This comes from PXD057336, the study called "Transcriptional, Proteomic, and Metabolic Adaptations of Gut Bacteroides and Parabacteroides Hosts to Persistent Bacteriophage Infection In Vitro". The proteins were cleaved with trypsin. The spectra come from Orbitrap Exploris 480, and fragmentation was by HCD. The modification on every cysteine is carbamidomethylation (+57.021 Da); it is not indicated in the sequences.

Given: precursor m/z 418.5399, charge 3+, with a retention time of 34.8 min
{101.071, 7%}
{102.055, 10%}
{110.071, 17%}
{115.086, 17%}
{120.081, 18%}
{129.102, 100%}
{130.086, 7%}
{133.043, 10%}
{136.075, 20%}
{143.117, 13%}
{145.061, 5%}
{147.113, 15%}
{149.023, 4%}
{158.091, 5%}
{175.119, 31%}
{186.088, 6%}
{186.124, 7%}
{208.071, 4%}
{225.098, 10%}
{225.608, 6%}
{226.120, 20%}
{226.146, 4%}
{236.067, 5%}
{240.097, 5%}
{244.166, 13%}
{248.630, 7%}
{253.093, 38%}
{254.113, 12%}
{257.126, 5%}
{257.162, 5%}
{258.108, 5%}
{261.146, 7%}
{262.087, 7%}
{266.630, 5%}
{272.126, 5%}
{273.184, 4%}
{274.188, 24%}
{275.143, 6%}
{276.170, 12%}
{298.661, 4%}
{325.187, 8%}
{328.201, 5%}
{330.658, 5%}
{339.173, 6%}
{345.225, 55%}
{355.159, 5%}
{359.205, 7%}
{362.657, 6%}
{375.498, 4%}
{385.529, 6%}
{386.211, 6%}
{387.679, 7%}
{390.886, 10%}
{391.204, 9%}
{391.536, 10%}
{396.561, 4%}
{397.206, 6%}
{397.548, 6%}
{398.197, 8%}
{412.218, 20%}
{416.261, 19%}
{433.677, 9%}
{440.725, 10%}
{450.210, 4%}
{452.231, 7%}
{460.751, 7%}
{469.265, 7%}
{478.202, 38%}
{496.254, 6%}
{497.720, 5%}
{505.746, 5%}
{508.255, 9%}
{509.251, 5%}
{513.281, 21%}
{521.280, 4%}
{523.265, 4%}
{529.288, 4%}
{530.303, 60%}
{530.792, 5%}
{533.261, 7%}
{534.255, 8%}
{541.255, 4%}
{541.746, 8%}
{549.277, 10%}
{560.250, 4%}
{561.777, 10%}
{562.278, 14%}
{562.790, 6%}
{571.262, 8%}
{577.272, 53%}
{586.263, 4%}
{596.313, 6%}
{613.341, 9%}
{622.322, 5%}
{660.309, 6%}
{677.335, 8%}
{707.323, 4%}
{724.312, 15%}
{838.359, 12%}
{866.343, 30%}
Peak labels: 101.07 imm(Q), 110.07 imm(H), 158.09 y1-NH3+, 175.12 y1+, 225.10 a2+, 253.09 b2+, 257.13 NAA internal, 257.16 y2-NH3+, 274.19 y2+, 325.19 PQV internal, 328.20 y3-NH3+, 330.66 y6-NH3++, 339.17 y6++, 345.23 y3+, 362.66 b6++, 397.21 p-CH4SO+++, 416.26 y4+, 450.21 a4+, 478.20 b4+, 513.28 y5-NH3+, 530.30 y5+, 549.28 a5+, 560.25 b5-NH3+, 577.27 b5+, 586.26 PQVM[+15.9949]N internal, 613.34 y6-CH4SO+, 660.31 y6-NH3+, 677.34 y6+, 724.31 b6+, 838.36 b7+
Peptide: DHPQVM[+15.9949]NAAVR [99%]
Mods: oxidation on M6 | Monoisotopic mass: 1252.5983 Da | Precursor error: -0.3 ppm | Explained intensity: 43% | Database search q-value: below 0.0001 | Observed mass: 1252.598 Da